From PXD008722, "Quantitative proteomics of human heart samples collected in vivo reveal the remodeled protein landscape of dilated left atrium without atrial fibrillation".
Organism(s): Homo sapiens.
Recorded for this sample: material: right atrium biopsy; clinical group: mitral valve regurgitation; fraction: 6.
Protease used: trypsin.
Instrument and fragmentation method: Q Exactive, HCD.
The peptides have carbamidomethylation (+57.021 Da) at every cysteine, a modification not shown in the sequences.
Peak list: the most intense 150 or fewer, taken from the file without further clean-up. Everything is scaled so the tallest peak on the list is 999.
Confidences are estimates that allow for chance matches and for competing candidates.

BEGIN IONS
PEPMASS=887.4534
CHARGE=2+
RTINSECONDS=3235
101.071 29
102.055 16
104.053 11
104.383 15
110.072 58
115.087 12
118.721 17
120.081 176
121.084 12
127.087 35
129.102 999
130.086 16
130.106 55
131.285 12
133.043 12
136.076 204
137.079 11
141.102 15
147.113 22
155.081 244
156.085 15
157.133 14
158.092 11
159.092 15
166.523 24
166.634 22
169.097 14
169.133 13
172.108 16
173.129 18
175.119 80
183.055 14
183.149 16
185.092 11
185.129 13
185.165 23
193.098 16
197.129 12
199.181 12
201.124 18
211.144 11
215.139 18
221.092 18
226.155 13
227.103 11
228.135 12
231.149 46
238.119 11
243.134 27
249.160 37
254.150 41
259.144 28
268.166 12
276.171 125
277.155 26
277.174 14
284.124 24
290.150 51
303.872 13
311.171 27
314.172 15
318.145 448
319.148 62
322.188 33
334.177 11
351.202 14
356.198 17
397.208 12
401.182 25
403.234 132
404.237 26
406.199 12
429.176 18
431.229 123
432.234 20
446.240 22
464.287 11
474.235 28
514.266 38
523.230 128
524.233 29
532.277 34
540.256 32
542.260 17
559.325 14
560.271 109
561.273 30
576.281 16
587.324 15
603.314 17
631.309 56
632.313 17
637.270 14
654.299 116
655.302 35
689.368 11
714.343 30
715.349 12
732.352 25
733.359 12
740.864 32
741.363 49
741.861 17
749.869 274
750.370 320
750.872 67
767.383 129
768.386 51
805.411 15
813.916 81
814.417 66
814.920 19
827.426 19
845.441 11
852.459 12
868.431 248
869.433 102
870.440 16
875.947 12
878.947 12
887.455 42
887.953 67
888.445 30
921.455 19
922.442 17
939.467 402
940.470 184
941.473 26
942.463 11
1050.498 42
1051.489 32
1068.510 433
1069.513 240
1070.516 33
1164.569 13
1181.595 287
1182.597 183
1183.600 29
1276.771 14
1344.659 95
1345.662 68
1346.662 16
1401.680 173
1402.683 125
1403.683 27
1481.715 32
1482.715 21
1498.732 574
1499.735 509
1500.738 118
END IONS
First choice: FKPGYLEATLNW(+31.99)FR
Reliability: strong
Formula: C85H120N20O22; Precursor error: +2.1 ppm; Intensity explained: 77%; Cleavages seen: 13 of 13; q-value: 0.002; From protein: Inorganic pyrophosphatase 2, mitochondrial (PPA2, Q9H2U2); Species: Homo sapiens; Observed mass: 1772.892 Da; Residues the ladder does not order: none
Annotated peaks: 1498.732 (y12), 1499.735 (y12 iso1), 318.145 (internal-PGY), 1068.510 (y8), 939.467 (y7), 750.370 (y12(2+) iso1), 1181.595 (y9), 749.869 (y12(2+)), 868.431 (y6), 155.081 (internal-PG), 1069.513 (y8 iso1), 136.076 (imm(Y)), 940.470 (y7 iso1), 1182.597 (y9 iso1), 120.081 (imm(F)), 1401.680 (y11), 767.383 (y5), 523.230 (y3-NH3), 1402.683 (y11 iso1), 276.171 (b2), 431.229 (internal-PGYL), 1500.738 (y12 iso2), 654.299 (y4), 560.271 (internal-PGYLE), 869.433 (y6 iso1), 1344.659 (y10), 813.916 (y13(2+)), 175.119 (y1), 1345.662 (y10 iso1), 750.872 (y12(2+) iso2), 887.953 (precursor(2+) iso1), 814.417 (y13(2+) iso1), 319.148 (internal-PGY iso1), 631.309 (internal-PGYLEA), 768.386 (y5 iso1), 741.363 (y12-NH3(2+)), 887.455 (precursor(2+)), 1050.498 (y8-H2O), 249.160 (internal-YL-CO), 127.087 (internal-PG-CO), 655.302 (y4 iso1), 1070.516 (y8 iso2), 322.188 (y2), 1481.715 (y12-NH3), 740.864 (y12-H2O(2+)), 540.256 (y3), 561.273 (internal-PGYLE iso1), 524.233 (y3-NH3 iso1), 1183.600 (y9 iso2), 259.144 (b2-NH3), 243.134 (internal-LE), 1403.683 (y11 iso2), 941.473 (y7 iso2), 277.155 (internal-YL), 446.240 (internal-KPGY), 1482.715 (y12-NH3 iso1), 432.234 (internal-PGYL iso1), 814.920 (y13(2+) iso2), 921.455 (y7-H2O), 215.139 (internal-TL), 221.092 (internal-GY), 922.442 (y7-NH3), 356.198 (b3-NH3), 741.861 (y12-NH3(2+) iso1), 632.313 (internal-PGYLEA iso1), 193.098 (internal-GY-CO), 576.281 (b5-NH3), 1346.662 (y10 iso2), 102.055 (imm(E)), 870.440 (y6 iso2), 805.411 (y13-NH3(2+)), 159.092 (imm(W)), 156.085 (internal-PG iso1), 314.172 (internal-LEA), 637.270 (y4-NH3), 277.174 (b2 iso1), 1164.569 (y9-NH3), 226.155 (internal-KP), 228.135 (internal-LN), 406.199 (internal-YLE), 121.084 (imm(F) iso1), 197.129 (internal-TL-H2O), 158.092 (y1-NH3), 137.079 (imm(Y) iso1), 334.177 (internal-GYL), 689.368 (b6-NH3)